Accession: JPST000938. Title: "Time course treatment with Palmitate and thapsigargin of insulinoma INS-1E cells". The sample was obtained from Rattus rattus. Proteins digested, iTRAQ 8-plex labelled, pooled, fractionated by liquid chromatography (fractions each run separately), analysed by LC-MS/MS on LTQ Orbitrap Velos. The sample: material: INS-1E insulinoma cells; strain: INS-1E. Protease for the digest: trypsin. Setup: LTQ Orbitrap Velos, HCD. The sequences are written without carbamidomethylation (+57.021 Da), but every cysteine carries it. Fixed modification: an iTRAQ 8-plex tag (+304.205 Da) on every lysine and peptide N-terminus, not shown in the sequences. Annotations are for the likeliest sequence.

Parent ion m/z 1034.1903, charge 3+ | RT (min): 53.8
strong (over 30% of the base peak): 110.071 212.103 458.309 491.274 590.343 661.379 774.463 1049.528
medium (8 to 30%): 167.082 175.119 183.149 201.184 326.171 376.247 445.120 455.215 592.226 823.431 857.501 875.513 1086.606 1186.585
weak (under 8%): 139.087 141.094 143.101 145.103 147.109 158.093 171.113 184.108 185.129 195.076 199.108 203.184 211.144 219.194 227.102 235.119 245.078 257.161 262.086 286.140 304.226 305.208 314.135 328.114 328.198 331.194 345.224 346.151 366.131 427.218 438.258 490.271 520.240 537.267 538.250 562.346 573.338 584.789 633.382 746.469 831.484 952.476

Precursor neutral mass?
It comes to 3099.549 Da, via (m/z − 1.00728) × 3.

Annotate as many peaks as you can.
- 110.07: Imm-H
- 158.09: y1-NH3
- 171.11: internal VA
- 175.12: y1
- 183.15: internal PL-CO
- 184.11: internal PN-CO
- 185.13: internal AL
- 199.11: internal TP
- 211.14: internal PL
- 212.10: internal PN
- 227.10: internal PE
- 235.12: internal HP
- 245.08: internal DE
- 257.16: y2-NH3
- 262.09: internal TC
- 286.14: internal DVA
- 305.21: tag ion
- 314.14: internal PES
- 326.17: internal PLD
- 328.20: y3-NH3
- 345.22: y3
- 366.13: internal SYD
- 376.25: b1
- 455.22: internal PLDE
- 458.31: y4
- 491.27: b2
- 537.27: internal PNPLD
- 562.35: a3
- 573.34: y5
- 584.79: y10-H2O++
- 590.34: b3
- 592.23: internal PESYD
- 633.38: a4
- 661.38: b4
- 746.47: a5
- 774.46: b5
- 823.43: y7
- 857.50: b6-H2O
- 875.51: b6
- 952.48: y8
- 1049.53: y9
- 1086.61: b8
- 1186.59: y10

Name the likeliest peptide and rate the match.
ADVALTPNPLDETCIHPESYDIAVR
Confidence in the match: confident, 99%

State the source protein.
S1 RNA-binding domain-containing protein 1 (Srbd1, D4A9B0, Rattus norvegicus), residues 802 to 826.

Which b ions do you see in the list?
b1, b2, b3, b4, b5, b6 and b8.

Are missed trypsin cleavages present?
Missed cleavages: none.